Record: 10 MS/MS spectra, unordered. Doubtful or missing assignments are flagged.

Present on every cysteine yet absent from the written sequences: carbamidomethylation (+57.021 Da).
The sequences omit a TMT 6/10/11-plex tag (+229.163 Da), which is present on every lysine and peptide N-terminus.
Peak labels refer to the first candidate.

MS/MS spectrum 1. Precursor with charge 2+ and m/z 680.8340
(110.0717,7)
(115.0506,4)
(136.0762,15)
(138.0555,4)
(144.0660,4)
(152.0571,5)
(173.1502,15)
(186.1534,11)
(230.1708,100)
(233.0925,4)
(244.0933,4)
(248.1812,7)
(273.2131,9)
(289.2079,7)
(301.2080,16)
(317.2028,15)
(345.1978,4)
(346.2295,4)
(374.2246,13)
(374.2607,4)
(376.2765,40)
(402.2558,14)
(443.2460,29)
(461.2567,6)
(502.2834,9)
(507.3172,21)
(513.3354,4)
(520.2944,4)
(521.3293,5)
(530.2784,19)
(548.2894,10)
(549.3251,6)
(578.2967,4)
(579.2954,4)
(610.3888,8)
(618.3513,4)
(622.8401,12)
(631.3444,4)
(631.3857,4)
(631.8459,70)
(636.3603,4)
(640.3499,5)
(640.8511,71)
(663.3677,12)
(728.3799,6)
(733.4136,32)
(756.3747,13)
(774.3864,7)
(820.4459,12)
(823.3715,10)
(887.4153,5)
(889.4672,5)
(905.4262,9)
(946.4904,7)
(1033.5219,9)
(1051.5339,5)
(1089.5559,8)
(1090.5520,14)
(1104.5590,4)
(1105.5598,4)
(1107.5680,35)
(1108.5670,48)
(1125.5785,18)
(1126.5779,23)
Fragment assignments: y1 376.2765 | y2 507.3172 | y3 636.3603 | y4 733.4136 | b1 317.2028 | b2 374.2246 | b3 461.2567 | y3-H2O 618.3513 | y6-H3PO4 889.4672 | y7-H3PO4 946.4904 | b3-H2O 443.2460 | b4-H3PO4 530.2784 | b6-H3PO4 756.3747 | b7-H3PO4 887.4153 | a1 289.2079 | a2 346.2295 | prec-H3PO4++ 631.8459 | cleaved tag 230.1708
Hits:
1. SGSS[+79.9663]PEMK (confidence 0.70)
2. SGS[+79.9663]SPEMK (confidence 0.25)
Neutral mass: 1359.653 Da

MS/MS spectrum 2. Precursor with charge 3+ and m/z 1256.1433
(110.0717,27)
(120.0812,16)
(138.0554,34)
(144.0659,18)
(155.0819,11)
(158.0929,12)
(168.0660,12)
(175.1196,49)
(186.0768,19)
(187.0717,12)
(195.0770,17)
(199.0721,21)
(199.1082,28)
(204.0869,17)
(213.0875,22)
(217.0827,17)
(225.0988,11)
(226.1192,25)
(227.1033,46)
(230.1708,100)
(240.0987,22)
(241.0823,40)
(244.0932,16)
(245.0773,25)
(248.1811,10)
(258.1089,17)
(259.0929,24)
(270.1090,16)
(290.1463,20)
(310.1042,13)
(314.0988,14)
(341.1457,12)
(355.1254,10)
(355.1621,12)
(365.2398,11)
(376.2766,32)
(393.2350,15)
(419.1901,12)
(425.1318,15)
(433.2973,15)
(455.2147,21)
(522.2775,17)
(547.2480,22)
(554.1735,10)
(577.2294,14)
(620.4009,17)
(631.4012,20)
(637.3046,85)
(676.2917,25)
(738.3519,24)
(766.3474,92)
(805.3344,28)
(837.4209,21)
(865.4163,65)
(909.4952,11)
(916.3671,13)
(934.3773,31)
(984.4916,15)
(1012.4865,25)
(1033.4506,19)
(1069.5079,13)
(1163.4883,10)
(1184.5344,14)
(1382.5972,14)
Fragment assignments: y1 175.1196 | y2 290.1463 | y3 419.1901 | y4 547.2480 | y5 676.2917 | y6 805.3344 | y7 934.3773 | y8 1033.4506 | b1 393.2350 | b2 522.2775 | b3 637.3046 | b4 766.3474 | b5 865.4163 | b6 1012.4865 | b7 1069.5079 | b8 1184.5344 | y1-NH3 158.0929 | y7-H2O 916.3671 | b10-H3PO4 1382.5972 | a1 365.2398 | a4 738.3519 | a5 837.4209 | a6 984.4916 | int EP-CO 199.1082 | int ED-CO 217.0827 | int EP 227.1033 | int EQ-H2O 240.0987 | int EE-H2O 241.0823 | int ED 245.0773 | int EQ 258.1089 | int EE 259.0929 | int PELD 455.2147 | imm F 120.0812 | cleaved tag 230.1708
Hits:
1. YEDEVFGDS[+79.9663]EPELDEES[+79.9663]EDEVEEEQEDR with an M+1 precursor (confidence 0.99)
Formula: C146[13C]4H220N33[15N]O75P2
Neutral mass: 3765.408 Da (M+1 peak)

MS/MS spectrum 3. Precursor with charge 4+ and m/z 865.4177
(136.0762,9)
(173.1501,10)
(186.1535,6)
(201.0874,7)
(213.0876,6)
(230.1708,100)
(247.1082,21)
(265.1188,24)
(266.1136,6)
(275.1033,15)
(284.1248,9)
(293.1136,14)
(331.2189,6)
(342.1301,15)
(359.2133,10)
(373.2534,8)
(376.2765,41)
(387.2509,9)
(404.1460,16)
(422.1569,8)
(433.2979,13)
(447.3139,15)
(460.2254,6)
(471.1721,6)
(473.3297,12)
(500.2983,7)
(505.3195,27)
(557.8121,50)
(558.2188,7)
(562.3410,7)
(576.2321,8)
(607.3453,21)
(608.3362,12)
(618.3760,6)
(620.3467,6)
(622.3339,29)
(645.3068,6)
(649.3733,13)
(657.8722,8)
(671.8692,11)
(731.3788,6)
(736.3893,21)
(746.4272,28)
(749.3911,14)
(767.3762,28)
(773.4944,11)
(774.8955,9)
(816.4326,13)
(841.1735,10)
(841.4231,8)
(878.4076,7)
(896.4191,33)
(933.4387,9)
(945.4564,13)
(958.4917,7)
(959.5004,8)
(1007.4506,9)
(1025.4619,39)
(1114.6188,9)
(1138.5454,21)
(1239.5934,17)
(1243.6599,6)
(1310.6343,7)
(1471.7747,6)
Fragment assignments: y1 376.2765 | y2 505.3195 | y3 620.3467 | y4 749.3911 | b1 359.2133 | b3 773.4944 | b3++ 387.2509 | b5++ 500.2983 | b6 1114.6188 | b6++ 557.8121 | b7 1243.6599 | b7++ 622.3339 | b8++ 671.8692 | b9 1471.7747 | b9++ 736.3893 | y4-H2O 731.3788 | y6-H3PO4 933.4387 | y9-H3PO4++ 774.8955 | y12-H3PO4++ 945.4564 | a1 331.2189 | int PED 342.1301 | int PEDE 471.1721 | cleaved tag 230.1708
Hits:
1. EGKPEDEVEPEDEEKS[+79.9663]DEDEK (confidence 0.99)
Formula: C131[13C]16H233N28[15N]4O60P
Neutral mass: 3457.642 Da

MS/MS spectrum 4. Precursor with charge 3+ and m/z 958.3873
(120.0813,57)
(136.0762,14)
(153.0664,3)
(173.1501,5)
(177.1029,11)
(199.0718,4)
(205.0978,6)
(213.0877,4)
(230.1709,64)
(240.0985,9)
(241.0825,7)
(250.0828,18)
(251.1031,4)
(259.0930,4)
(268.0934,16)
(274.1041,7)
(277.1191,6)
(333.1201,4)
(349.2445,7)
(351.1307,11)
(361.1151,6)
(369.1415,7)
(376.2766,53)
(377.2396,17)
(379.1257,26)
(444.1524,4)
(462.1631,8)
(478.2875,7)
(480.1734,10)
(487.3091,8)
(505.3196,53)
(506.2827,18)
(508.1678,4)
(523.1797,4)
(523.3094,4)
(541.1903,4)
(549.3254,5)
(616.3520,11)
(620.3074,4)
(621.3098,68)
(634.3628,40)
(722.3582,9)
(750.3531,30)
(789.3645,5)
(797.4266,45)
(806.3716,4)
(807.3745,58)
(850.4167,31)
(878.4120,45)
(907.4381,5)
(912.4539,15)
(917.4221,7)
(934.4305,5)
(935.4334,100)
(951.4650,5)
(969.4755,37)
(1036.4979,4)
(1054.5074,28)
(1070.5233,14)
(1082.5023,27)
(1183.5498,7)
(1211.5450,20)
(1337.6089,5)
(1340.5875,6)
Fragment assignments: y1 376.2766 | y2 505.3196 | y3 634.3628 | y4 797.4266 | y5 912.4539 | y6 969.4755 | y7 1070.5233 | b1 377.2396 | b2 506.2827 | b3 621.3098 | b4 750.3531 | b5 807.3745 | b6 878.4120 | b7 935.4334 | b8 1082.5023 | b9 1211.5450 | b10 1340.5875 | y2-H2O 487.3091 | y3-H2O 616.3520 | y6-H2O 951.4650 | b5-H2O 789.3645 | b7-H2O 917.4221 | a1 349.2445 | a2 478.2875 | a4 722.3582 | a6 850.4167 | a7 907.4381 | a8 1054.5074 | a9 1183.5498 | int GF-CO 177.1029 | int GF 205.0978 | int EE-H2O 241.0825 | int EE 259.0930 | int TGD 274.1041 | int FE 277.1191 | imm F 120.0813 | imm Y 136.0762 | cleaved tag 230.1709
Hits:
1. FEDEGAGFEES[+79.9663]S[+79.9663]ETGDYEEK (confidence 0.98)
Formula: C111[13C]8H173N23[15N]2O53P2
Neutral mass: 2872.140 Da

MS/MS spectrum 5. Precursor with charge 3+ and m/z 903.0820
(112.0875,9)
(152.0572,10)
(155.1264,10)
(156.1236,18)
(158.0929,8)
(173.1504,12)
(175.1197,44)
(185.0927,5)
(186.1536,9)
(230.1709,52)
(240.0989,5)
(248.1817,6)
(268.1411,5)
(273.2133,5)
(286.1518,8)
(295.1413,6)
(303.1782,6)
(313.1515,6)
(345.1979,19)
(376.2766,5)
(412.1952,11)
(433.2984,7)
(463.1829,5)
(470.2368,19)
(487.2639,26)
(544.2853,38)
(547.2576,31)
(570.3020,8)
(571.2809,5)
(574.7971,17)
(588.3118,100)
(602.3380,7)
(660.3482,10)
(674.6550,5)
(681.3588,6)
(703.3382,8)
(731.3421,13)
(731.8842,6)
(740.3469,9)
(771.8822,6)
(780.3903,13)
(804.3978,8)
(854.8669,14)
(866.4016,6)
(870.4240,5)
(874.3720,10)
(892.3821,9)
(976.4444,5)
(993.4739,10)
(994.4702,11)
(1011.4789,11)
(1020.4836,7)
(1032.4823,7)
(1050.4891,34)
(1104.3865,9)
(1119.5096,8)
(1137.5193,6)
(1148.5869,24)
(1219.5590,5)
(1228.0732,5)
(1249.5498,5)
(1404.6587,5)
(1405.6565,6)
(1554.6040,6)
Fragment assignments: y1 175.1197 | y2 303.1782 | y4 487.2639 | y5 588.3118 | y6 703.3382 | y7 866.4016 | y9 1050.4891 | b1 345.1979 | b3 547.2576 | b6 1148.5869 | b6++ 574.7971 | b8++ 681.3588 | y1-NH3 158.0929 | y2-NH3 286.1518 | y4-NH3 470.2368 | y5-H2O 570.3020 | y5-NH3 571.2809 | y9-H2O 1032.4823 | y10-H3PO4 1119.5096 | y12-H3PO4 1404.6587 | y13-H3PO4++ 731.3421 | b10-H3PO4++ 780.3903 | b14-H3PO4++ 1011.4789 | prec-H3PO4+++ 870.4240 | int PS 185.0927 | int PSQ-H2O 295.1413 | int PSQ 313.1515 | int PSYD 463.1829 | int DKE 602.3380 | imm R-NH3 112.0875 | cleaved tag 230.1709 | y12-H3PO4 isotope 1405.6565
Hits:
1. DSDKEDGRES[+79.9663]PSYDTPSQR (confidence 0.99)
Formula: C102[13C]8H174N29[15N]2O46P
Neutral mass: 2706.224 Da

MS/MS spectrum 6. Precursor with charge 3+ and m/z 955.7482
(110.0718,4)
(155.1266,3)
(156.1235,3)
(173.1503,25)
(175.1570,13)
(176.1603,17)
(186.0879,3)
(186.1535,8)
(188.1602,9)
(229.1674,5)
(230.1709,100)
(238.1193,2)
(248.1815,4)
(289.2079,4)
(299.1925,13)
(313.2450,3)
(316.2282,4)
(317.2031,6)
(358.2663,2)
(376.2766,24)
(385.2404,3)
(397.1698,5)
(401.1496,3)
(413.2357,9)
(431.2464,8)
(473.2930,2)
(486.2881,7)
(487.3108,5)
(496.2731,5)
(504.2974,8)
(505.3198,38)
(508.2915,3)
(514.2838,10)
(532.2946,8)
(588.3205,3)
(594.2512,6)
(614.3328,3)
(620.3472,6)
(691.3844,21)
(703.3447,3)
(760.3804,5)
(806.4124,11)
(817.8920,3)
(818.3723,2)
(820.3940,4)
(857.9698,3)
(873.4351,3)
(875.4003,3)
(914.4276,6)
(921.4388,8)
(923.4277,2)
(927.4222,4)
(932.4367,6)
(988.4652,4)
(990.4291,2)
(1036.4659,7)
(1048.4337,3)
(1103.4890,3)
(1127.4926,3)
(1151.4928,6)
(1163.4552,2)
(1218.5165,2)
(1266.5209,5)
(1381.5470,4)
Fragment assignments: y1 376.2766 | y2 505.3198 | y3 620.3472 | y4 691.3844 | y5 806.4124 | y6 921.4388 | y7 1036.4659 | y8 1151.4928 | y9 1266.5209 | y10 1381.5470 | y12++ 927.4222 | y16++ 1127.4926 | b1 317.2031 | b2 431.2464 | y1-H2O 358.2663 | y2-H2O 487.3108 | b2-H2O 413.2357 | b3-H3PO4 514.2838 | b3-H2O 594.2512 | b7-H3PO4 914.4276 | a1 289.2079 | int PMGD 401.1496 | int DKD 588.3205 | int DKDD 703.3447 | int PMGDKD 873.4351 | cleaved tag 230.1709
Hits:
1. SNT[+79.9663]PMGDKDDDDDDDADEK (confidence 0.50)
2. S[+79.9663]NTPMGDKDDDDDDDADEK (confidence 0.45)
Neutral mass: 2864.223 Da

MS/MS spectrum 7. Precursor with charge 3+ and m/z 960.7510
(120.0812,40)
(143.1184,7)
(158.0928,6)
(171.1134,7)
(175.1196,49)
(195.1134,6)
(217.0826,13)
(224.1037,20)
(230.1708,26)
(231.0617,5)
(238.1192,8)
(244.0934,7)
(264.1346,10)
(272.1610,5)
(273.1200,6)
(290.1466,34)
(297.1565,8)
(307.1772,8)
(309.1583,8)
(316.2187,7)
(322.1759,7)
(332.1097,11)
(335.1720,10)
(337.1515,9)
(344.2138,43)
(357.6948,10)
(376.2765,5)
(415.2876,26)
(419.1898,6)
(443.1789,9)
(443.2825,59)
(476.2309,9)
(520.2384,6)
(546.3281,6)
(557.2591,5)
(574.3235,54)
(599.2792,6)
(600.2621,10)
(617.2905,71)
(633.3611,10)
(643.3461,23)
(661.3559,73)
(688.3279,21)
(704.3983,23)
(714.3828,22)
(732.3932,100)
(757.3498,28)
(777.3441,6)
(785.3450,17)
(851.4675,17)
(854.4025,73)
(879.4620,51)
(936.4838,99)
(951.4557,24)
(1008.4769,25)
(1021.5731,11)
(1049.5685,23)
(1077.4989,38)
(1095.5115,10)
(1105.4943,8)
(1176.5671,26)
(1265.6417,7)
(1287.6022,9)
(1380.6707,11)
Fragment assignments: y1 175.1196 | y2 290.1466 | y3 419.1898 | y4 520.2384 | y5 617.2905 | y6 688.3279 | b1 344.2138 | b2 443.2825 | b3 574.3235 | b4 661.3559 | b5 732.3932 | b6 879.4620 | b7 936.4838 | b8 1049.5685 | b10 1265.6417 | b11 1380.6707 | y1-NH3 158.0928 | y2-NH3 273.1200 | y5-H2O 599.2792 | y5-NH3 600.2621 | y7-H3PO4 757.3498 | y8-H3PO4 854.4025 | y9-H3PO4 951.4557 | y9-H3PO4++ 476.2309 | y10-H3PO4 1008.4769 | b4-H2O 643.3461 | b5-H2O 714.3828 | a1 316.2187 | a2 415.2876 | a3 546.3281 | a4 633.3611 | a5 704.3983 | a6 851.4675 | a8 1021.5731 | int GL-CO 143.1184 | int GL 171.1134 | int PP 195.1134 | int TD 217.0826 | int DD 231.0617 | int DQ 244.0934 | int GLT 272.1610 | int TDD 332.1097 | int PTED 443.1789 | imm F 120.0812 | cleaved tag 230.1708
Hits:
1. NVMSAFGLTDDQVS[+79.9663]GPPS[+79.9663]APTEDR (confidence 0.95)
Formula: C112[13C]4H185N30[15N]O48P2S
Neutral mass: 2879.231 Da

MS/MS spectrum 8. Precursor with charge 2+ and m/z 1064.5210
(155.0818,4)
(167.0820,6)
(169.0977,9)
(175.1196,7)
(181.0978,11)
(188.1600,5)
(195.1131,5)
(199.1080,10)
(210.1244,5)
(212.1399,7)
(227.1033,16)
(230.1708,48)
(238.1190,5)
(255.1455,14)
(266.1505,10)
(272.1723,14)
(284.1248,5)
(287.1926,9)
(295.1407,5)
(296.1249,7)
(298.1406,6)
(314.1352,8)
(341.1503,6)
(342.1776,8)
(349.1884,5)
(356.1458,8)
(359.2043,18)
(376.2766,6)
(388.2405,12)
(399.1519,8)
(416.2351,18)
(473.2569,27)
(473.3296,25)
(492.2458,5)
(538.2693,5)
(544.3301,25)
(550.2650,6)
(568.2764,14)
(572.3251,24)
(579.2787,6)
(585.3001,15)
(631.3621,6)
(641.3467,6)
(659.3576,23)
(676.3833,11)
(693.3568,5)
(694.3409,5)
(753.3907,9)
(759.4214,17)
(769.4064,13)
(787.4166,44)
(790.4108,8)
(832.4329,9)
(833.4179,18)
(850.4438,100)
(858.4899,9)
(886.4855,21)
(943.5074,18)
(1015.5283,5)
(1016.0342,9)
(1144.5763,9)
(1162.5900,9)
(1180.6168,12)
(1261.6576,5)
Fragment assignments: y1 175.1196 | y2 272.1723 | y3 359.2043 | y5 585.3001 | y7 753.3907 | y8 850.4438 | b1 287.1926 | b2 416.2351 | b3 473.2569 | b4 572.3251 | b5 659.3576 | b6 787.4166 | b7 886.4855 | b8 943.5074 | y2-NH3 255.1455 | y3-NH3 342.1776 | y5-NH3 568.2764 | y8-H2O 832.4329 | y8-NH3 833.4179 | y12-H3PO4 1144.5763 | b5-H2O 641.3467 | b6-H2O 769.4064 | b11-H3PO4 1180.6168 | a2 388.2405 | a4 544.3301 | a5 631.3621 | a6 759.4214 | a7 858.4899 | prec-H3PO4++ 1015.5283 | int GP 155.0818 | int PA 169.0977 | int PP 195.1131 | int PE-CO 199.1080 | int PE 227.1033 | int PPA 266.1505 | int PES-H2O 296.1249 | int APE 298.1406 | int PES 314.1352 | int PPAPE 492.2458 | int PPAPES 579.2787 | cleaved tag 230.1708 | prec-H3PO4++ isotope 1016.0342
Hits:
1. GEGVSQVGPGT[+79.9663]PPAPESPR (confidence 0.99)
Formula: C85[13C]4H144N24[15N]O33P
Neutral mass: 2127.027 Da

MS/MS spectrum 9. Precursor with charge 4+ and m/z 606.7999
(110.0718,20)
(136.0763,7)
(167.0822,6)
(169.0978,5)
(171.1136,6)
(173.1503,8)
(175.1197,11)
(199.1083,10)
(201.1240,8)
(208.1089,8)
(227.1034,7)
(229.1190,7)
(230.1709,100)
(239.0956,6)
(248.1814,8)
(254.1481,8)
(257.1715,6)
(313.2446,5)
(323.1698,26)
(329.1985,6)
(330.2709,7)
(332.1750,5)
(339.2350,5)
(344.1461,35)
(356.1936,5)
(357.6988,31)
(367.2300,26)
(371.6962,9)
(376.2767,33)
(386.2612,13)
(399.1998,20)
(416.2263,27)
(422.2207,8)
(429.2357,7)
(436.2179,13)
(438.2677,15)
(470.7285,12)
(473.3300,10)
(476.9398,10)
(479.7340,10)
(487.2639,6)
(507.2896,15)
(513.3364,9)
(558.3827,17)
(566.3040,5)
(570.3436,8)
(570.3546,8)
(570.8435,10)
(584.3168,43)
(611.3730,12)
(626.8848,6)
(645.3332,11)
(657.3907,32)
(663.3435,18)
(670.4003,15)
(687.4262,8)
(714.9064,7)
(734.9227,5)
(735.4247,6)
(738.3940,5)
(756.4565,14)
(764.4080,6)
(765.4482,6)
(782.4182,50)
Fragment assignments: y1 175.1197 | y4 416.2263 | y5 487.2639 | y6 584.3168 | y8 782.4182 | y9++ 570.3436 | y10++ 626.8848 | y11++ 670.4003 | y12++ 734.9227 | b1 367.2300 | b2 438.2677 | y4-NH3 399.1998 | y6-H2O 566.3040 | y8-H2O 764.4080 | b3-H3PO4 507.2896 | b3-H3PO4++ 254.1481 | a1 339.2350 | int PAPG 323.1698 | int SLK 558.3827 | int ESLK 687.4262 | imm H 110.0718 | cleaved tag 230.1709 | y9++ isotope 570.8435 | y12++ isotope 735.4247
Hits:
1. HAS[+79.9663]SS[+79.9663]PESLKPTPAPGSR (confidence 0.60)
2. HAS[+79.9663]S[+79.9663]SPESLKPTPAPGSR (confidence 0.20)
3. HASS[+79.9663]S[+79.9663]PESLKPTPAPGSR (confidence 0.15)
Neutral mass: 2423.170 Da

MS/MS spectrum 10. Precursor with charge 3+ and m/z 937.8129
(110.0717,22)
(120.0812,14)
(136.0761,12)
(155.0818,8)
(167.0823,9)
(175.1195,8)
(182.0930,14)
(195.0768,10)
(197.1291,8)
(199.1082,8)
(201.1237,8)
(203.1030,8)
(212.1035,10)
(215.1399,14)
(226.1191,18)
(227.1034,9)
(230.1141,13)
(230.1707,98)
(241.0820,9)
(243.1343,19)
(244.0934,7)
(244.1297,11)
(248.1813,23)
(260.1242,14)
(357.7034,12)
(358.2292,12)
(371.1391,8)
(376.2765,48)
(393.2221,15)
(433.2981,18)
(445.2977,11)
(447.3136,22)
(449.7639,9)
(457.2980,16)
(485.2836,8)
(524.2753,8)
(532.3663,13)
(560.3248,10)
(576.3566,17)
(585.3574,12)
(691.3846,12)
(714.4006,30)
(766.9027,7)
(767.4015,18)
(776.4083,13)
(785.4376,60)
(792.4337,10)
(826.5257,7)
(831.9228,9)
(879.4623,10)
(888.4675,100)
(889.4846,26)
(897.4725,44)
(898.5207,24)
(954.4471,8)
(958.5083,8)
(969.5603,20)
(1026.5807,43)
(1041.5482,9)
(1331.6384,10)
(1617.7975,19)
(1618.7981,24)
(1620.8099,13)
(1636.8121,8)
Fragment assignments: y1 376.2765 | y2 447.3136 | y3 576.3566 | y4 691.3846 | y5 792.4337 | y6 889.4846 | b1 358.2292 | b2 457.2980 | b3 585.3574 | b4 714.4006 | b5 785.4376 | b6 898.5207 | b7 969.5603 | b8 1026.5807 | y7-H3PO4 958.5083 | int SAA-H2O 212.1035 | int SAA 230.1141 | cleaved tag 230.1707
Hits:
1. QVQEAIAGISSAAQATS[+79.9663]PTDEAK (confidence 0.75)
2. QVQEAIAGIS[+79.9663]SAAQATSPTDEAK (confidence 0.10)
3. QVQEAIAGISS[+79.9663]AAQATSPTDEAK (confidence 0.10)
Neutral mass: 2810.417 Da

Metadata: The biological material was derived from Mus musculus. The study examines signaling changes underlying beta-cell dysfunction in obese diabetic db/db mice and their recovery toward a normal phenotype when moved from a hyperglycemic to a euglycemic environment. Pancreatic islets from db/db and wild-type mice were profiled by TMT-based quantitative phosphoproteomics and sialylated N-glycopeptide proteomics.